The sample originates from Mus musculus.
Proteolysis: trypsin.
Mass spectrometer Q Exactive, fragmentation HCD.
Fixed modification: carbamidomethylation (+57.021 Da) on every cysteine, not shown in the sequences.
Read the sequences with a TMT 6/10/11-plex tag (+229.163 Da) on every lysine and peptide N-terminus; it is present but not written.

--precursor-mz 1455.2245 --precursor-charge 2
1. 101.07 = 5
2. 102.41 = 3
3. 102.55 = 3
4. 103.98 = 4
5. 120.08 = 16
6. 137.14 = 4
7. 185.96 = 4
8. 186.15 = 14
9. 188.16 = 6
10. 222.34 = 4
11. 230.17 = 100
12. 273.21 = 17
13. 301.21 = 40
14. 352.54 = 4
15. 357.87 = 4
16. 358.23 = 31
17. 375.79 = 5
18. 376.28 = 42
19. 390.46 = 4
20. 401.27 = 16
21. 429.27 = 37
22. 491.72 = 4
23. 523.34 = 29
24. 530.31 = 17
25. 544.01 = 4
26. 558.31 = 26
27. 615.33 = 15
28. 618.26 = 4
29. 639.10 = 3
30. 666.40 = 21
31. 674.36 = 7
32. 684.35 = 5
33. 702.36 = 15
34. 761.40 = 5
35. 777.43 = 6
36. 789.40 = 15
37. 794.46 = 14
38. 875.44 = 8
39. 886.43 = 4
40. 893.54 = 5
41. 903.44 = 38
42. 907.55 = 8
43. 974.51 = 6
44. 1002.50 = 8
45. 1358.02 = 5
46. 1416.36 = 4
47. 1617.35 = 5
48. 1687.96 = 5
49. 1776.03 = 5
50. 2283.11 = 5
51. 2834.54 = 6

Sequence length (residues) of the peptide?
Residue count: 22.

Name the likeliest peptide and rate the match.
AGAEGSSNVFSM(ox)FDQTQIQE(me)FK
Match confidence: high, 90%

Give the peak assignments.
101.07 -> imm Q, 120.08 -> imm F, 230.17 -> intact tag, 273.21 -> a1, 301.21 -> b1, 358.23 -> b2, 376.28 -> y1, 401.27 -> a3, 429.27 -> b3, 523.34 -> y2, 530.31 -> a4, 558.31 -> b4, 615.33 -> b5, 666.40 -> y3, 674.36 -> a6, 684.35 -> b6-H2O, 702.36 -> b6, 761.40 -> a7, 777.43 -> y4-NH3, 789.40 -> b7, 794.46 -> y4, 875.44 -> a8, 903.44 -> b8, 907.55 -> y5, 974.51 -> a9, 1002.50 -> b9

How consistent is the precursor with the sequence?
Theoretical m/z 1455.2232; mass error +0.9 ppm.